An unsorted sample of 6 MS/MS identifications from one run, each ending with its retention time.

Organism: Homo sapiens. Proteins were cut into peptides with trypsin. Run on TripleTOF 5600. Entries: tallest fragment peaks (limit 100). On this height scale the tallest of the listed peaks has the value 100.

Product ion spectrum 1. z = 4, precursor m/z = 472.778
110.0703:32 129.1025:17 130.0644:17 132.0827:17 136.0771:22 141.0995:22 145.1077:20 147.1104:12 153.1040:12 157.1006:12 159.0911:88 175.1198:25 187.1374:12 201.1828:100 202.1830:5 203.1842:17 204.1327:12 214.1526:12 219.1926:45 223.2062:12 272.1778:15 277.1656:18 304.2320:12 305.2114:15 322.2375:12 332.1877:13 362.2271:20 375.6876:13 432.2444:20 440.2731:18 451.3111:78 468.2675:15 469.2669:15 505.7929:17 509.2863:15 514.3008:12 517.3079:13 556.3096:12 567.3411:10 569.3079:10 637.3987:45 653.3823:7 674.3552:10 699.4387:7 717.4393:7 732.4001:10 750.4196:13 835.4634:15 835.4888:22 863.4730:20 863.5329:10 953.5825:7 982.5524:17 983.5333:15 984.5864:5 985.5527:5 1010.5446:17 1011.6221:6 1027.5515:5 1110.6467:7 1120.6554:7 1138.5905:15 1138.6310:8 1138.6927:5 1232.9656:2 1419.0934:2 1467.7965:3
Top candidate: [+304.2054]-RSDSLFQLWK[+304.2054]
Confidence: 0.99
Fragment assignments: 451.3111 -> y1; 637.3987 -> y2; 1138.6927 -> y6; 332.1877 -> b3^2+; 750.4196 -> b4; 863.4730 -> b5; 432.2444 -> b5^2+; 1010.5446 -> b6; 1138.6310 -> b7; 732.4001 -> b4-H2O; 835.4888 -> a5; 982.5524 -> a6; 468.2675 -> prec-H2O^4+; 159.0911 -> immonium W; 305.2114 -> whole tag
RT (min): 51.7

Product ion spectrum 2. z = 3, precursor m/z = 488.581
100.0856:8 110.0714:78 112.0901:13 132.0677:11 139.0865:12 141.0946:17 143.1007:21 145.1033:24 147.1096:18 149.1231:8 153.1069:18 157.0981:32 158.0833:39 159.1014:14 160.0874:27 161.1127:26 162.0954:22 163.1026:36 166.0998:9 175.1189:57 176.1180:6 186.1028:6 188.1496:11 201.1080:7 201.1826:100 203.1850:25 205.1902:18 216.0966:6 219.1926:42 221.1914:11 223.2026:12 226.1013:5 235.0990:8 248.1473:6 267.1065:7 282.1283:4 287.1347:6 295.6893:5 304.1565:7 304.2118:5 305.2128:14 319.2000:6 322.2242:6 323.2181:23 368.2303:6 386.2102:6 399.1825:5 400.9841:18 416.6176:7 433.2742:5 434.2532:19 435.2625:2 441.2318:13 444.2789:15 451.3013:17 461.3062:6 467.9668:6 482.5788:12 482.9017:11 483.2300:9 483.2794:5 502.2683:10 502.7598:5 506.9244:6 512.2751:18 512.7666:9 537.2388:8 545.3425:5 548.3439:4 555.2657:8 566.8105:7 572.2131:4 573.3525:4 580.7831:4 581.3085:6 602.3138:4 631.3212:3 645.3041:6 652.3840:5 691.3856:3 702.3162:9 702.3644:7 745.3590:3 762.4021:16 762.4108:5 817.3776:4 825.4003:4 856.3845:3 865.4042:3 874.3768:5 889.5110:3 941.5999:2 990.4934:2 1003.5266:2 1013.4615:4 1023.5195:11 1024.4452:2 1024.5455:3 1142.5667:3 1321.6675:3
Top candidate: [+304.2054]-ERGDFNHER
Confidence: 0.99
Fragment assignments: 175.1189 -> y1; 304.1565 -> y2; 555.2657 -> y4; 874.3768 -> y7; 434.2532 -> b1; 762.4021 -> b4; 1023.5195 -> b6; 580.7831 -> b7^2+; 645.3041 -> b8^2+; 287.1347 -> y2-NH3; 856.3845 -> y7-H2O; 1013.4615 -> y8-NH3; 1142.5667 -> b7-H2O; 482.5788 -> prec-H2O^3+; 482.9017 -> prec-NH3^3+; 110.0714 -> immonium H; 305.2128 -> whole tag
RT (min): 20.5

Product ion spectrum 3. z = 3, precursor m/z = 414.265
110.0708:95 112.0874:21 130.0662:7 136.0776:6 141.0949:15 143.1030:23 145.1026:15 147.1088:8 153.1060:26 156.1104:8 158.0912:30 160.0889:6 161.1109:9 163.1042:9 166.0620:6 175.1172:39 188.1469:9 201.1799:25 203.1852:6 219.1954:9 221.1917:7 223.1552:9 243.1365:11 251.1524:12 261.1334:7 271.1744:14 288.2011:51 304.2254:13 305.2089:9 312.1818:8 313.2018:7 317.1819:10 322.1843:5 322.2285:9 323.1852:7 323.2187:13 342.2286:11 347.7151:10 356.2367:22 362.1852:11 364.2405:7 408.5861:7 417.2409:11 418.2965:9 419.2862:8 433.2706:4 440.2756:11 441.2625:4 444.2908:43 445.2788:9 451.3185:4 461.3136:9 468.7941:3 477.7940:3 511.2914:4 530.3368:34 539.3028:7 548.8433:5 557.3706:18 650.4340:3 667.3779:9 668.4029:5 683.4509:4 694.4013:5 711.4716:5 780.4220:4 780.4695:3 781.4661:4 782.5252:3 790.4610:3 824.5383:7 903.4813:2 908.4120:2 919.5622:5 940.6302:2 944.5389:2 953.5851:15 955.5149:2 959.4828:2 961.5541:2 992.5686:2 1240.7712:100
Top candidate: [+304.2054]-RIHLELR
Confidence: 0.99
Fragment assignments: 175.1172 -> y1; 288.2011 -> y2; 417.2409 -> y3; 530.3368 -> y4; 667.3779 -> y5; 780.4695 -> y6; 461.3136 -> b1; 356.2367 -> b3^2+; 824.5383 -> b4; 953.5851 -> b5; 158.0912 -> y1-NH3; 271.1744 -> y2-NH3; 557.3706 -> b2-NH3; 347.7151 -> b3-NH3^2+; 683.4509 -> a3; 408.5861 -> prec-NH3^3+; 1240.7712 -> prec; 110.0708 -> immonium H; 112.0874 -> immonium R-NH3; 305.2089 -> whole tag
RT (min): 33.5

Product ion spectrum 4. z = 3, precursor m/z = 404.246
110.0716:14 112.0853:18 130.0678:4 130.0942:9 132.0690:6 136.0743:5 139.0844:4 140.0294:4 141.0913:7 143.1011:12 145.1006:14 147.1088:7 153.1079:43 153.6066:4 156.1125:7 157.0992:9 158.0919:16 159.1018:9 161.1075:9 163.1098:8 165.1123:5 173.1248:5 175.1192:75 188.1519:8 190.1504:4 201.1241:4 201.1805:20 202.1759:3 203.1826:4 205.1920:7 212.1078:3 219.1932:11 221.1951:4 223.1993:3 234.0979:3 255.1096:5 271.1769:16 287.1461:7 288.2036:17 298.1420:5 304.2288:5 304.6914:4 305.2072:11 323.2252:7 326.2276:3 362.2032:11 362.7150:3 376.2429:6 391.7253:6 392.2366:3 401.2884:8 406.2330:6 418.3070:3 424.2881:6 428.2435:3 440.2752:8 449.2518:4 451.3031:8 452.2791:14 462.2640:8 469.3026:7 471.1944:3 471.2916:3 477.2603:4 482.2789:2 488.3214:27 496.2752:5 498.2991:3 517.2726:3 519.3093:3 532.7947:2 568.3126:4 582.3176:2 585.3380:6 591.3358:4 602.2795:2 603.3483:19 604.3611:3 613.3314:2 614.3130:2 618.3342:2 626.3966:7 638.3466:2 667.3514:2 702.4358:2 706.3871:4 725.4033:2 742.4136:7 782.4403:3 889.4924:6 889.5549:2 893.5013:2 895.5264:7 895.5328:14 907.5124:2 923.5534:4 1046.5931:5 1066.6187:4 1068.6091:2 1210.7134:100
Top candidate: [+304.2054]-FRDSILR
Confidence: 0.99
Fragment assignments: 175.1192 -> y1; 288.2036 -> y2; 401.2884 -> y3; 488.3214 -> y4; 603.3483 -> y5; 452.2791 -> b1; 304.6914 -> b2^2+; 362.2032 -> b3^2+; 462.2640 -> b5^2+; 158.0919 -> y1-NH3; 271.1769 -> y2-NH3; 471.2916 -> y4-NH3; 585.3380 -> y5-H2O; 742.4136 -> y6-NH3; 706.3871 -> b3-NH3; 424.2881 -> a1
RT (min): 37.5

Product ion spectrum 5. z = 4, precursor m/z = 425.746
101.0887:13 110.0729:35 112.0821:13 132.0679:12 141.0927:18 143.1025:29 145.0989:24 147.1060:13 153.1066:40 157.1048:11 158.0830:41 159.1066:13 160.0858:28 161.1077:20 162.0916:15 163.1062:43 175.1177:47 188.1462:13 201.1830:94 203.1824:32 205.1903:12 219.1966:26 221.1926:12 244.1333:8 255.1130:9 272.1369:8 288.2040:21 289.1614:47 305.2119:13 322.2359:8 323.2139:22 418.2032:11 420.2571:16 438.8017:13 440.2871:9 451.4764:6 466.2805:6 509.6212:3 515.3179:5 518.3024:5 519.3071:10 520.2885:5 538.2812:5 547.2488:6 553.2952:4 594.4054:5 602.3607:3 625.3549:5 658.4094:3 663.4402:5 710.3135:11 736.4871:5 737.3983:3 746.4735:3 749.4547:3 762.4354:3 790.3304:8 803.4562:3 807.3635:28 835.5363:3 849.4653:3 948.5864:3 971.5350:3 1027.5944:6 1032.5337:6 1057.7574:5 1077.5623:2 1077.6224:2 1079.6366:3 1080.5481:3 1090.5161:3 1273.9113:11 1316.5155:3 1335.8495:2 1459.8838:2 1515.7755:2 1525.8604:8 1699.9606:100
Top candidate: [+304.2054]-K[+304.2054]RPYEENR
Confidence: 0.99
Fragment assignments: 175.1177 -> y1; 289.1614 -> y2; 418.2032 -> y3; 547.2488 -> y4; 710.3135 -> y5; 807.3635 -> y6; 1525.8604 -> b7; 272.1369 -> y2-NH3; 790.3304 -> y6-NH3; 438.8017 -> b2-NH3^2+; 1699.9606 -> prec; 305.2119 -> whole tag
RT (min): 22.1

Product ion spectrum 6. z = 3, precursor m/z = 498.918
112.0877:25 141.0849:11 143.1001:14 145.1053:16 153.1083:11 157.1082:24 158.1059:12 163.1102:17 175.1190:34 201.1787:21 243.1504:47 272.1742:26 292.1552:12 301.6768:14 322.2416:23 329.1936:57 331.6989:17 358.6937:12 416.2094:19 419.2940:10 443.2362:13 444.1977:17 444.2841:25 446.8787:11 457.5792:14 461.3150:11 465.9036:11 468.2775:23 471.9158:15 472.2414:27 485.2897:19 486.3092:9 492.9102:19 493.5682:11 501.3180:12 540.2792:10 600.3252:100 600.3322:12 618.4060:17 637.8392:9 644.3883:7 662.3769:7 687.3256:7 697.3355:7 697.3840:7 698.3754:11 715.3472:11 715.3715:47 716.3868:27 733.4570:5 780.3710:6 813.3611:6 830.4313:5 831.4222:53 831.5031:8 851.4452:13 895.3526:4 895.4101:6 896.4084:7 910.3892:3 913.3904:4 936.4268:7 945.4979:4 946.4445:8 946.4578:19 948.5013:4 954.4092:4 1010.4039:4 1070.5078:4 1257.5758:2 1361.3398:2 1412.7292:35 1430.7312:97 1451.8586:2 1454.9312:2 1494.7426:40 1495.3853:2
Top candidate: [+304.2054]-RGM[+15.9949]DDDRGPR
Confidence: 0.99
Fragment assignments: 175.1190 -> y1; 272.1742 -> y2; 329.1936 -> y3; 485.2897 -> y4; 243.1504 -> y4^2+; 600.3252 -> y5; 715.3472 -> y6; 461.3150 -> b1; 157.1082 -> y1-H2O; 292.1552 -> y5-NH3^2+; 697.3355 -> y6-H2O; 813.3611 -> y7-NH3; 831.4222 -> b5-CH4SO; 946.4578 -> b6-CH4SO; 492.9102 -> prec-H2O^3+; 1494.7426 -> prec; 112.0877 -> immonium R-NH3
RT (min): 16.5